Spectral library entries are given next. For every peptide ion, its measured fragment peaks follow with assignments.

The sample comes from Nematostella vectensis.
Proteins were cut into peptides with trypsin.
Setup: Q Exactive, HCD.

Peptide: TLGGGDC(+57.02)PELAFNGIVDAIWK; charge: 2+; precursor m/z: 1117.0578
159.0921,"145" = immonium W
171.1133,"45" = LG internal
172.0725,"298" = NG internal
179.0488,"53"
187.1449,"397" = a(2)
199.1078,"160" = PE-CO internal
215.1397,"223" = b(2)
227.1037,"525" = PE internal
229.1201,"70"
240.1350,"62"
285.1566,"235" = NGI internal
287.1000,"290" = GGGD internal
298.1394,"44"
300.1566,"45" = DAI internal
304.1257,"83"
309.1563,"63"
315.1838,"61" = y(2)-H2O
327.1685,"68"
333.1930,"710" = y(2)
340.1873,"67" = PEL internal
357.1732,"54"
387.1352,"49" = C(+57.02)PE internal
390.1212,"51"
390.1670,"323"
411.2257,"49" = PELA internal
414.1987,"291"
446.2761,"147" = y(3)
447.1299,"221"
455.2217,"44"
465.2117,"71"
475.2576,"64"
483.2219,"156" = b(6)-H2O
501.2341,"162" = b(6)
503.2564,"176"
513.2697,"243"
517.3143,"340" = y(4)
518.2606,"146"
552.2434,"87"
555.2794,"91"
584.2842,"53"
626.3444,"59"
632.3444,"395" = y(5)
643.2552,"214" = b(7)-H2O
655.2285,"44"
661.2631,"209" = b(7)
671.4097,"83"
673.2236,"67"
725.3550,"183"
731.4171,"356" = y(6)
732.4068,"155"
739.3954,"45"
743.3047,"59"
786.3095,"75"
787.4308,"68"
847.4590,"52"
866.9402,"86" = y(15)²⁺
869.3459,"46" = b(9)-H2O
887.3583,"80" = b(9)
901.5142,"293" = y(8)
902.5062,"82"
982.4346,"76" = b(10)-H2O
1000.4348,"68" = b(10)
1001.4658,"71" = y(19)-NH3²⁺
1010.4953,"58"
1015.5637,"307" = y(9)
1053.4692,"88" = b(11)-H2O
1056.5416,"53"
1071.4994,"51"
1099.5334,"63"
1127.5811,"48"
1157.6233,"45"
1162.6318,"577" = y(10)
1170.6046,"258"
1212.6073,"74"
1218.5157,"48"
1233.6699,"699" = y(11)
1240.6602,"52"
1270.1931,"303"
1270.6825,"552"
1271.6533,"145"
1273.7103,"54"
1281.5490,"76"
1346.7604,"331" = y(12)
1389.6219,"65" = b(14)
1393.6476,"51"
1394.6570,"80"
1475.8029,"65" = y(13)
1479.7297,"56"
1480.7297,"69"
1503.6589,"47"
1506.7031,"175"
1507.7128,"327"
1509.7321,"173"
1555.8258,"57" = y(14)-NH3
1572.8521,"999" = y(14)
1732.8555,"150" = y(15)
1733.8801,"146"
1734.8470,"77"
1769.7998,"44" = b(18)-H2O
1847.9467,"51"
P(correct): 99%

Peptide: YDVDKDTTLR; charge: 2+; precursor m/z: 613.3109
86.0971,"298" = immonium L/I
88.0402,"17" = immonium D
91.0551,"46"
94.2668,"22"
94.2731,"48"
97.7255,"46"
101.0715,"24"
102.0554,"77"
104.0534,"20"
105.2806,"15"
110.0719,"141"
112.0872,"18" = immonium R-NH3
115.0874,"20"
116.0710,"16"
119.0498,"19"
120.0813,"72"
129.0933,"22"
129.1028,"576"
130.0871,"18"
133.0433,"73"
136.0761,"939" = immonium Y
147.1130,"81"
156.0774,"38"
157.1093,"15" = y(1)-H2O
157.1342,"51"
158.0923,"22" = y(1)-NH3
169.0982,"50"
175.1194,"328" = y(1)
179.0485,"16"
185.1290,"63"
185.1656,"44"
187.1086,"150" = DV-CO internal
197.0929,"17"
207.1127,"63"
213.1602,"20"
214.1193,"23"
215.1033,"117" = DV internal
215.1395,"45" = TL internal
226.1190,"136"
233.0929,"155"
237.1356,"17"
244.1300,"172" = DK internal
245.0773,"16"
251.1034,"373" = a(2)
253.1309,"44"
258.1465,"23"
271.1410,"65"
272.1727,"14"
279.0669,"19"
279.0982,"999" = b(2)
279.1304,"22"
288.2047,"59" = y(2)
325.1881,"46"
330.1317,"59" = DVD internal
343.2003,"44" = VDK internal
351.1765,"21"
359.1594,"17" = DKD internal
359.2021,"20"
367.2152,"203" = y(6)²⁺
378.1667,"86" = b(3)
389.2519,"61" = y(3)
404.1967,"78"
424.7285,"248" = y(7)²⁺
440.2155,"17"
458.2222,"15" = DVDK internal
465.2565,"96" = y(8)-H2O²⁺
468.2359,"15"
474.2630,"706" = y(8)²⁺
490.2994,"408" = y(4)
493.1942,"113" = b(4)
521.2155,"17"
522.7696,"16" = y(9)-H2O²⁺
523.2682,"17" = y(9)-NH3²⁺
531.7764,"491" = y(9)²⁺
539.2224,"19"
564.2341,"21"
591.2968,"22"
595.7910,"21"
604.3029,"163" = p-H2O²⁺
605.3274,"661" = y(5)
621.2906,"20" = b(5)
656.2965,"19"
693.2853,"14"
716.4026,"16" = y(6)-NH3
733.4219,"536" = y(6)
736.3191,"96" = b(6)
746.3707,"15"
820.4385,"18"
830.4376,"26" = y(7)-H2O
831.4215,"51" = y(7)-NH3
848.4495,"863" = y(7)
856.3364,"76"
925.4434,"43"
947.5172,"374" = y(8)
949.4730,"16"
1012.4148,"49"
1045.5175,"18" = y(9)-NH3
1051.4794,"16"
1062.5437,"154" = y(9)
1072.5245,"24"
P(correct): 99%